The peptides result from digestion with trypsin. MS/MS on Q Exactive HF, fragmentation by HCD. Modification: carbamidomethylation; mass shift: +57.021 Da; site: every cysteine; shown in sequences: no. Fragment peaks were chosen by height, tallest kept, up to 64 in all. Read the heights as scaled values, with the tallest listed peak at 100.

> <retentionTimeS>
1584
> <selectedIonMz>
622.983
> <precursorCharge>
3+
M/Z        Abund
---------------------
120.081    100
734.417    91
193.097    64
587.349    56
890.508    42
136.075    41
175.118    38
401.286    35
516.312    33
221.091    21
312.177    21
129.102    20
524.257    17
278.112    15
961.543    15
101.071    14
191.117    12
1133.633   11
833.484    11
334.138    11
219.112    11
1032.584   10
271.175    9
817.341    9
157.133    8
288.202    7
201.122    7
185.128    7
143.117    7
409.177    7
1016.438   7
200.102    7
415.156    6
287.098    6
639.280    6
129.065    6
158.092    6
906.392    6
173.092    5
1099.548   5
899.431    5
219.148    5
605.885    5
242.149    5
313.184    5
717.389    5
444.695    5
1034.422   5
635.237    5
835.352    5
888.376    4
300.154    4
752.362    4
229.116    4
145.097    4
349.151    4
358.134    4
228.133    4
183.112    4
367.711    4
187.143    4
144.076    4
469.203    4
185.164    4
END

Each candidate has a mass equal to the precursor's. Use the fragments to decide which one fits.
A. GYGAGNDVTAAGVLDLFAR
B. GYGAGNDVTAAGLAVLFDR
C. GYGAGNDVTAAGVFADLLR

GYGAGNDVTAAGVFADLLR, choice C. Looking at matched b and y ions, we get 14 for A, 13 for B and 18 for C.

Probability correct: 0.99
What each peak is: {"175.118": "y1", "288.202": "y2", "401.286": "y3", "516.312": "y4", "587.349": "y5", "734.417": "y6", "367.711": "y6++", "833.484": "y7", "890.508": "y8", "961.543": "y9", "1032.584": "y10", "1133.633": "y11", "221.091": "b2", "278.112": "b3", "349.151": "b4", "635.237": "b7", "835.352": "b9", "906.392": "b10", "158.092": "y1-NH3", "271.175": "y2-NH3", "717.389": "y6-NH3", "817.341": "b9-H2O", "888.376": "b10-H2O", "1016.438": "b12-H2O", "193.097": "a2", "101.071": "internal GA-CO", "129.065": "internal GA", "145.097": "internal TA-CO", "173.092": "internal TA", "183.112": "internal VT-H2O", "191.117": "internal FA-CO", "200.102": "internal AAG", "201.122": "internal VT", "219.112": "internal FA", "228.133": "internal AGV", "229.116": "internal DL", "287.098": "internal GND", "300.154": "internal ADL", "334.138": "internal FAD", "358.134": "internal AGND", "120.081": "imm. F", "136.075": "imm. Y"}